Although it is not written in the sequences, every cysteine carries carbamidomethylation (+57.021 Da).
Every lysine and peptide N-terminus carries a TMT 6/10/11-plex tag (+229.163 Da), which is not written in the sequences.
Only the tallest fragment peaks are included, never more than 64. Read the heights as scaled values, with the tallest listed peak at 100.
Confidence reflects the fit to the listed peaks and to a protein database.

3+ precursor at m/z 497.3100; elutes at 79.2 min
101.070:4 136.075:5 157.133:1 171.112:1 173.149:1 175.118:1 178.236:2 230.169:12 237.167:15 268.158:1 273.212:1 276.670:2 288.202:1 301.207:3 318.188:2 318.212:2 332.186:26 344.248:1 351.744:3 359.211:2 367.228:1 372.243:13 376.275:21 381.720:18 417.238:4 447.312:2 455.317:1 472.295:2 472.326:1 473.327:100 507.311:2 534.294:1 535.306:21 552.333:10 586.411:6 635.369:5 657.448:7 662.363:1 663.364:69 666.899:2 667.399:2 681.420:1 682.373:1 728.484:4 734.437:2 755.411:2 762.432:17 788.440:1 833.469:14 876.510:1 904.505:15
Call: AAYQVAALPK
Confidence in the match: 0.99
Not ruled out: none
Elemental formula: C64[13C]8H118N14[15N]2O17; Matched intensity: 78%; Cleavages seen: 9 of 9; Source protein: 2-iminobutanoate/2-iminopropanoate deaminase (A0ABI7YKF6); Protein's organism: Felis catus; Order taken from the database: none
Peak labels: 376.275 y1, 473.327 y2, 237.167 y2²⁺, 586.411 y3, 657.448 y4, 728.484 y5, 301.207 b1, 372.243 b2, 535.306 b3, 663.364 b4, 762.432 b5, 833.469 b6, 904.505 b7, 455.317 y2-H2O, 273.212 a1, 344.248 a2, 507.311 a3, 635.369 a4, 734.437 a5, 876.510 a7, 171.112 internal-VA, 101.070 immonium Q, 136.075 immonium Y, 230.169 tag ion

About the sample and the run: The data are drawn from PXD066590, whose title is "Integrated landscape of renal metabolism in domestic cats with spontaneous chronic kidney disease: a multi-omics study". Sample species: Felis catus. Recorded for this sample: material: kidney cortex. The peptides result from digestion with trypsin. Mass spectrometer used: Orbitrap Fusion Lumos.